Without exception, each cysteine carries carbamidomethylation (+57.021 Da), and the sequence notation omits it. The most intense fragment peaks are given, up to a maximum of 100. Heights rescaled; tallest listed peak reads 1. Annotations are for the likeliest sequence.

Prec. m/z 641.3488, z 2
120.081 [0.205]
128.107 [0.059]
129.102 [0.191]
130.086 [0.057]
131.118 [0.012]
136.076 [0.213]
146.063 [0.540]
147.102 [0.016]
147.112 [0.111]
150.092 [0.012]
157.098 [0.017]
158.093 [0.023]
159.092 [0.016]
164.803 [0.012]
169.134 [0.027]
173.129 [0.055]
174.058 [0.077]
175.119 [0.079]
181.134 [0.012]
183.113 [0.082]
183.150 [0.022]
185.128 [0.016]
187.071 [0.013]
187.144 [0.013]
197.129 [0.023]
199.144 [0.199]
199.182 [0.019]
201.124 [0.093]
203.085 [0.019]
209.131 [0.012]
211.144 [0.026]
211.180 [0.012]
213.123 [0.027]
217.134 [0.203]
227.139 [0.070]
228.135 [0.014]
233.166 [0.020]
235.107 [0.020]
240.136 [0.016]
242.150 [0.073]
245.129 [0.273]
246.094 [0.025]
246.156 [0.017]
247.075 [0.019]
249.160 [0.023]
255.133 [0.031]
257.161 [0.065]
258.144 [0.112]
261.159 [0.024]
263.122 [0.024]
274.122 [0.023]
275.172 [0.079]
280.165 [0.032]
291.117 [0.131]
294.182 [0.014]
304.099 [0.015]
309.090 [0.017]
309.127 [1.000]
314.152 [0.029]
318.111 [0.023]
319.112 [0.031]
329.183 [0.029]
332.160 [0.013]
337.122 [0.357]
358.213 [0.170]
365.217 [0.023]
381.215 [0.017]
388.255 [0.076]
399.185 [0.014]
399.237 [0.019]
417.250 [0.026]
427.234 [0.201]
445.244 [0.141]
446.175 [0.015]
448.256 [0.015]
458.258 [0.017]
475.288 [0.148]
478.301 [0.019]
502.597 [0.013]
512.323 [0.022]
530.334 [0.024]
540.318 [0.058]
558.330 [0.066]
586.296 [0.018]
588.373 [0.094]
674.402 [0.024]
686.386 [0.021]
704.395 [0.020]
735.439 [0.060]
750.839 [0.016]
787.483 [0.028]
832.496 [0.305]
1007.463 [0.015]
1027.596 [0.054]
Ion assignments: [(309.127, "a2+"), (146.063, "a1+"), (337.122, "b2+"), (832.496, "y7+"), (245.129, "internal PF"), (136.076, "Imm-Y"), (120.081, "Imm-F"), (217.134, "internal PF-CO"), (129.102, "y1-H2O+"), (358.213, "internal IPF"), (475.288, "y4+"), (445.244, "internal PFLS"), (258.144, "y2-NH3+"), (147.112, "y1+"), (588.373, "y5+"), (201.124, "internal LS"), (183.113, "internal LS-H2O"), (275.172, "y2+"), (174.058, "b1+"), (388.255, "y3+"), (242.150, "internal LQ"), (558.330, "internal PFLSL"), (257.161, "y2-H2O+"), (735.439, "y6+"), (130.086, "y1-NH3+"), (173.129, "internal LS-CO"), (319.112, "b2-H2O+"), (329.183, "internal SLQ"), (211.144, "internal IP"), (261.159, "internal FL"), (183.150, "internal IP-CO"), (686.386, "internal PFLSLQ"), (233.166, "internal FL-CO"), (458.258, "y4-NH3+")]
Call: (ac)-MYIPFLSLQK
Confidence in the match: 0.99
Calculated mass: 1280.6839 Da; Intensity explained: 73%; Protein match: Aminotransferase, DegT/DnrJ/EryC1/StrS family (TDE_1426, Q73MT1); Residues: 1-10; Taxon: Treponema denticola; Observed mass: 1280.683 Da

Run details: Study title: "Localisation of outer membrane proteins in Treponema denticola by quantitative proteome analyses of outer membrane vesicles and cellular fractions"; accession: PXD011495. Organism(s): Treponema denticola ATCC 35405. Conditions of this sample: strain: ATCC 35405. Protein digestion was performed with trypsin. Instrument: Q Exactive; fragmentation: HCD.